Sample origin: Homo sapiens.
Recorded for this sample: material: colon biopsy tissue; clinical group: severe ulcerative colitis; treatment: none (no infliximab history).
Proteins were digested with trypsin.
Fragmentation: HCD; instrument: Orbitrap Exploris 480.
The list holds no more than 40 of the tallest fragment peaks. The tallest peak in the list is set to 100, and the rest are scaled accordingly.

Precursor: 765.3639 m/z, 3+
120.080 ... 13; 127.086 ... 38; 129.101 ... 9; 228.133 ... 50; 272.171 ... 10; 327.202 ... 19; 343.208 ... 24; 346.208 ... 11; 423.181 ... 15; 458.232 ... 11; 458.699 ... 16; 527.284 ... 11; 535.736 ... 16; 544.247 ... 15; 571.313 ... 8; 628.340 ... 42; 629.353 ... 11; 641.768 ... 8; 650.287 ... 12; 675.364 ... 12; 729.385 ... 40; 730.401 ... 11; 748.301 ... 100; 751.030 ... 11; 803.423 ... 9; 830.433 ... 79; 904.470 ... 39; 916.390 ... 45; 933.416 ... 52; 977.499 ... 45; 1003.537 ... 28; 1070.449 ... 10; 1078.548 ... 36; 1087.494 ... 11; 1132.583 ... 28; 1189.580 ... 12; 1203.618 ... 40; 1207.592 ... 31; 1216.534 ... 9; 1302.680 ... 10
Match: RGDMSSNPAK[Carbamyl]ETFTTGLDAPR
Conf.: 0.90
Other possibilities: none found
PTMs: carbamylation on K10
Elemental formula: C94H152N30O35S
Calculated mass: 2293.0757 Da
Precursor mass error: -2.5 ppm
Bond coverage: 13 of 20
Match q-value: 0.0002
Observed mass: 2293.070 Da
Order taken from the database: R1-N7, P20-R21
Matched peaks: 120.080 imm F; 272.171 y(2); 343.208 y(3); 423.181 b(8) 2+; 458.232 y(4); 458.699 b(9) 2+; 535.736 b(10)-NH3 2+; 544.247 b(10) 2+; 571.313 y(5); 628.340 y(6); 650.287 b(12)-H2O 2+; 729.385 y(7); 748.301 b(7); 830.433 y(8); 916.390 b(9); 977.499 y(9); 1078.548 y(10); 1087.494 b(10); 1189.580 y(11)-H2O; 1207.592 y(11); 1216.534 b(11)